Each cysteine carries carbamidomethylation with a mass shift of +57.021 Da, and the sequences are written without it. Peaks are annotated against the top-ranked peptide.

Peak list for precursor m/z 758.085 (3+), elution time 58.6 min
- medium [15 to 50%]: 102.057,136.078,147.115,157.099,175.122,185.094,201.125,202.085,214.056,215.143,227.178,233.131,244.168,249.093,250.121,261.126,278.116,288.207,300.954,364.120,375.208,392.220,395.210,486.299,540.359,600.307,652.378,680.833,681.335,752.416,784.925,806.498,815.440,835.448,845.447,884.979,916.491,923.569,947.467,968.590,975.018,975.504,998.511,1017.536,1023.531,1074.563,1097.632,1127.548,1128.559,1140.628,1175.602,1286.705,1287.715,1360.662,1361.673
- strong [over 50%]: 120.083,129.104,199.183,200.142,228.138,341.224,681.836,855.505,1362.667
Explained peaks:
mz,ion
147.115,y1
392.220,y4
652.378,y6
815.440,y7
916.491,y8
1017.536,y9
1074.563,y10
1175.602,y11
540.359,b5
855.505,b8
968.590,b9
1097.632,b10
129.104,y1-H2O
752.416,parent-NH3³⁺
341.224,internal NLL
102.057,Imm-E
120.083,Imm-F
136.078,Imm-Y
Possible sequences:
- KNLLALSDLETGTTYFISGTK - secure
Modifications: none | Theoretical neutral mass: 2271.1998 Da | Share of listed intensity explained: 30% | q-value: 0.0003 | Protein: Magnesium transporter CorA family protein (RAK27_12255, A0AAW9K849) | Position in protein: 157-177 | Observed mass: 2271.233 Da

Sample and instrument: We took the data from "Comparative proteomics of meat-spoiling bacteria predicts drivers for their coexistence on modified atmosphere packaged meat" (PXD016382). Sample details: material: bacterial cells; medium: meat simulation medium; time: exponential growth phase. The peptides come from proteins digested with trypsin. The spectra come from Q Exactive HF-X, and fragmentation was by HCD.